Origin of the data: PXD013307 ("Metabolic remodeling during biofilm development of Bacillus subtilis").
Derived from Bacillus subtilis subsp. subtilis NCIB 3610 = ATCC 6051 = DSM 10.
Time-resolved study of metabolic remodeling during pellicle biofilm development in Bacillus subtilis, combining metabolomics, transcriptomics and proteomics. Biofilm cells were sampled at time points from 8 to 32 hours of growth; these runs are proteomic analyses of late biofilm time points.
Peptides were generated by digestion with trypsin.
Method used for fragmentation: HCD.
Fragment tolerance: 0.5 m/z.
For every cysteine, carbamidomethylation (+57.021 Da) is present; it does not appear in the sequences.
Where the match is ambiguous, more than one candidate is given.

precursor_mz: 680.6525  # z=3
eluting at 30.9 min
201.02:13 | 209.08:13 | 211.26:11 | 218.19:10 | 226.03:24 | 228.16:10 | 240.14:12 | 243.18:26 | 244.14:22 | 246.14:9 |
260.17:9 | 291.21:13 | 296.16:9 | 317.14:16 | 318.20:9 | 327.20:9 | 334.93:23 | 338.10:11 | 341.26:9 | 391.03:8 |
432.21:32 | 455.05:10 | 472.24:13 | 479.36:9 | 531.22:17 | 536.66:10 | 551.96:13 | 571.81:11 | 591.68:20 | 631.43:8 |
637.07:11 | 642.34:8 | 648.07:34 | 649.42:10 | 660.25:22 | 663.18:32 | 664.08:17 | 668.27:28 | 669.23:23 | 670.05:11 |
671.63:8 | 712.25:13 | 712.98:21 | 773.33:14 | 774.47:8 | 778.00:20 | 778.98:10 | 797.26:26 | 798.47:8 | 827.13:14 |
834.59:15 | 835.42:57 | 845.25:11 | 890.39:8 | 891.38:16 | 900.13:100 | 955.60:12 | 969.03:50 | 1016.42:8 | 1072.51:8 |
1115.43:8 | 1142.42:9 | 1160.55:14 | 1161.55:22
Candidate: NQENMEIRLDEPVHCR
P(correct): 0.99
Formula: C82H134N28O29S2; Calculated mass: 2038.9313 Da; Precursor error: +2.1 ppm; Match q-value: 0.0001; Order not shown by the fragments: N1-Q2, E3-N4, R8-D10, P12-V13, C15-R16
Explained peaks: 648.07 = y10²⁺, 432.21 = y10³⁺, 668.27 = y5, 797.26 = y6, 243.18 = b2, 226.03 = b2-NH3, 334.93 = y2, 591.68 = y9²⁺, 778.00 = y12²⁺, 317.14 = y2-H2O, 712.25 = y11²⁺, 472.24 = y3